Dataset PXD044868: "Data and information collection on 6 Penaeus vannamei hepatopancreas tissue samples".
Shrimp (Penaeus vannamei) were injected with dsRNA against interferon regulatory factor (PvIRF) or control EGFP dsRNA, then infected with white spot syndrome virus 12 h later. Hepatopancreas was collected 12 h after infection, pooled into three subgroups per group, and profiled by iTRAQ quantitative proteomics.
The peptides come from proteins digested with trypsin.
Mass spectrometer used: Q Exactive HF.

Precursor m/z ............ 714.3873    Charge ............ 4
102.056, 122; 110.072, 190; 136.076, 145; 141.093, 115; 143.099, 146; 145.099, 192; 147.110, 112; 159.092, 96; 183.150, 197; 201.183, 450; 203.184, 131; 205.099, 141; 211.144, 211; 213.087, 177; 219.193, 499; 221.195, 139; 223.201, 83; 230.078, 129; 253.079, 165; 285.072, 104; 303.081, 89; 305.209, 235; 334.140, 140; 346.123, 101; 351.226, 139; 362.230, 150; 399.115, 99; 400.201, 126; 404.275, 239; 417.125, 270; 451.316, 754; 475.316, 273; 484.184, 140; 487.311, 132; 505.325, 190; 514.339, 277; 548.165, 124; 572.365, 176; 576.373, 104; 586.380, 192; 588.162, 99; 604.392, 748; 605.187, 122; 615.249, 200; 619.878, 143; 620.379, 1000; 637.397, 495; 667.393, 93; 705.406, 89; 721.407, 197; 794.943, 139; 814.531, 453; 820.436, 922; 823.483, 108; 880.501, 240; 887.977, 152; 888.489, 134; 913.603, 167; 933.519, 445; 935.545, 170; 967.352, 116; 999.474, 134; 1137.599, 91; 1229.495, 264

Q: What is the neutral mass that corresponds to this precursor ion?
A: The m/z less the proton mass (1.00728), all multiplied by 4, is 2853.520 Da.

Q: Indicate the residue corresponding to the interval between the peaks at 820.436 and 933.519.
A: Spacing 113.083 -> leucine or isoleucine (L/I), residue mass 113.084.

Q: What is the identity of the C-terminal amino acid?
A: Lysine, symbol K.

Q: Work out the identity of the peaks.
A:
- y6++, 620.379
- b5, 820.436
- y1, 451.316
- b6, 933.519
- y4++, 514.339
- b2, 475.316
- intact tag, 305.209
- y8++, 721.407
- y11++, 887.977
- b1, 362.230
- internal FGE, 334.140
- y9++, 794.943
- imm(E), 102.056
- b3, 576.373
- internal TED, 346.123
- b8, 1137.599
- b4, 705.406

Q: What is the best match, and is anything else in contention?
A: [+304.2054]-GITEDIFGEFSDPDSGK[+304.2054]K[+304.2054]
Conf.: 99%